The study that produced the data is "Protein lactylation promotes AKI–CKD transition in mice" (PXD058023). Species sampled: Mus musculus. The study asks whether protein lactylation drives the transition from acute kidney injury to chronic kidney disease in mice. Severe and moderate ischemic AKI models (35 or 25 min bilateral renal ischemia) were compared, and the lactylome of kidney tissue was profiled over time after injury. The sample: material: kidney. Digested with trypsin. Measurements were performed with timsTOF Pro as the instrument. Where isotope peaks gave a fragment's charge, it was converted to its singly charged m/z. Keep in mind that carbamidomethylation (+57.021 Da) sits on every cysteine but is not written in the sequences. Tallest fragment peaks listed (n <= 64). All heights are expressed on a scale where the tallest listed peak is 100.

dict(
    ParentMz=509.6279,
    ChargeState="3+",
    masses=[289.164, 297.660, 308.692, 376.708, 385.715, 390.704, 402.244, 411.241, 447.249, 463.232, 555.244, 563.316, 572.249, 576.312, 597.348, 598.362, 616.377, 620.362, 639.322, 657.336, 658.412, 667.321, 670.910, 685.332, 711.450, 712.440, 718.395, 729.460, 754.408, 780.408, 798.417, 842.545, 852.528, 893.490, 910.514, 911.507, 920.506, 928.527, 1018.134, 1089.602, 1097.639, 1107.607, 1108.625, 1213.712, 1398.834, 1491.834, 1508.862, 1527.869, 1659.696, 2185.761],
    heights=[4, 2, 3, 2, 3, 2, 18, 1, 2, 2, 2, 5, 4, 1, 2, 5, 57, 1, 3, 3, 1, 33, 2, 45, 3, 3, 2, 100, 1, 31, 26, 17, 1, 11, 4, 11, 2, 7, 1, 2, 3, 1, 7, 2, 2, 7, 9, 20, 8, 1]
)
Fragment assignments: 729.46 y5 | 616.38 y4 | 685.33 b6 | 667.32 b6-H2O | 780.41 b7-H2O | 798.42 b7 | 402.24 y3 | 842.55 y6 | 893.49 b8-H2O | 911.51 b8 | 598.36 y4-H2O | 563.32 b9++ | 289.16 y2 | 572.25 b5 | 657.34 a6 | 308.69 y4++ | 712.44 y5-NH3 | 390.70 b7-H2O++ | 447.25 b8-H2O++ | 670.91 y10++
Ranking:
1) EGKPCIIIK[+86.0368]LNR: 0.90
Modified residues: hydroxyisobutyrylation on K9; Formula: C67H119N19O19S; Calculated monoisotopic mass: 1525.8650 Da; Precursor mass error: -2.1 ppm; Explained intensity: 79%; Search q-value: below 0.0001; From protein: Sodium/potassium-transporting ATPase subunit beta-1 (Atp1b1, P14094); Protein's organism: Mus musculus; Order not fixed by the main ion series: E1-G2, K3-C5, N11-R12